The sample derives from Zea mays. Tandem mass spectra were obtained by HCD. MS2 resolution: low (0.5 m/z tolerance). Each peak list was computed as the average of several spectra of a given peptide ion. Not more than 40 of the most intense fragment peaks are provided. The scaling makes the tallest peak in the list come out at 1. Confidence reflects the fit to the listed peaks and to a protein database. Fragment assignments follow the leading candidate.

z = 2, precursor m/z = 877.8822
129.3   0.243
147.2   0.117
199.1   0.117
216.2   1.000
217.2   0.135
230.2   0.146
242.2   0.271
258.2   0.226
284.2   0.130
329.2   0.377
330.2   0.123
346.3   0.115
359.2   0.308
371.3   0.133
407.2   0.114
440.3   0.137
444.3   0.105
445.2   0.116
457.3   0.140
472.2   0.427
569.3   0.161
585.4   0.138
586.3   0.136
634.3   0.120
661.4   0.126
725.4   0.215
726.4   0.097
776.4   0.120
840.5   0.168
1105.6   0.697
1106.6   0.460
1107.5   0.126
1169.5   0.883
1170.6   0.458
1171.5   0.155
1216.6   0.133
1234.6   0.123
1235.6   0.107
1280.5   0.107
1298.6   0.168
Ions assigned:
y1 +K	147.2
y6	725.4
y7 +D	840.5
y10 +PTM	1169.5
y10^2	585.4
y11 +E	1298.6
b2 +TN	216.2
b3 +L	329.2
b4 +Q	457.3
b5 +E	586.3
y3-17	346.3
y11-18	1280.5
b2-17	199.1
b4-17	440.3
b5-17	569.3
y6+i	726.4
y10+i	1170.6
Putative peptide: TNLQEPTMDSM(ox)QTDK (near certain)
Mods: oxidation on M11
Molecular formula: C69H115N19O30S2
Calculated monoisotopic mass: 1753.7499 Da
Matched intensity: 49%
Backbone bonds with an ion: 7 of 14
Stretches of unproven order: T1-N2, P6-M8, S10-D14